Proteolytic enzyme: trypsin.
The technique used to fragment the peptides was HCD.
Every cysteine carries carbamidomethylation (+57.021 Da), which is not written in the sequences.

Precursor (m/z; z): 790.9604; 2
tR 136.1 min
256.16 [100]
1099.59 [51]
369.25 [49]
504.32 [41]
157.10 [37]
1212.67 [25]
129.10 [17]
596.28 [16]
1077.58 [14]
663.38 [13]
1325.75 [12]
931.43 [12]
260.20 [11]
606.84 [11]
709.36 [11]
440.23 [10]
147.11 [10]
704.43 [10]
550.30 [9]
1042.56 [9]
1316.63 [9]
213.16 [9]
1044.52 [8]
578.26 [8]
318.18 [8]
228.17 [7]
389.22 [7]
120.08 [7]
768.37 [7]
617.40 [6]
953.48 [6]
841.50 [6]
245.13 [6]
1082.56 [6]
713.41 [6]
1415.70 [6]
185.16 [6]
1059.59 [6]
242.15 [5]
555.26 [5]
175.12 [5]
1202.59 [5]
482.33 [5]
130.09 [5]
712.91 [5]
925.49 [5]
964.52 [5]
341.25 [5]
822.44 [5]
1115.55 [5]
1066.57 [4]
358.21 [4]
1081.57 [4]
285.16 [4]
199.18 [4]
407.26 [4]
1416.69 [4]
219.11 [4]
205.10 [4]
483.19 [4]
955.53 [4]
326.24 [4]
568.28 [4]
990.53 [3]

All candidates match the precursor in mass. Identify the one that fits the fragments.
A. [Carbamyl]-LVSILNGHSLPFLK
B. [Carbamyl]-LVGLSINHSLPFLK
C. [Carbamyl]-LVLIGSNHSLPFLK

Selected: C, [Carbamyl]-LVLIGSNHSLPFLK. Matched ions (b and y): 14 for A, 15 for B and 20 for C.

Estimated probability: 99%
Fragment ions: 147.11 is y_1, 260.20 is y_2, 407.26 is y_3, 504.32 is y_4, 617.40 is y_5, 704.43 is y_6, 955.53 is y_8, 1042.56 is y_9, 1099.59 is y_10, 550.30 is y_10^2, 1212.67 is y_11, 606.84 is y_11^2, 1325.75 is y_12, 663.38 is y_12^2, 712.91 is y_13^2, 157.10 is b_1, 256.16 is b_2, 369.25 is b_3, 482.33 is b_4, 964.52 is b_9, 130.09 is y_1-NH3, 1081.57 is y_10-H2O, 1082.56 is y_10-NH3, 1059.59 is b_10-H2O, 129.10 is a_1, 228.17 is a_2, 341.25 is a_3, 185.16 is int VL-CO, 213.16 is int VL, 245.13 is int PF, 326.24 is int VLI, 358.21 is int LPF, 120.08 is F immonium, 713.41 is y_13^2 13C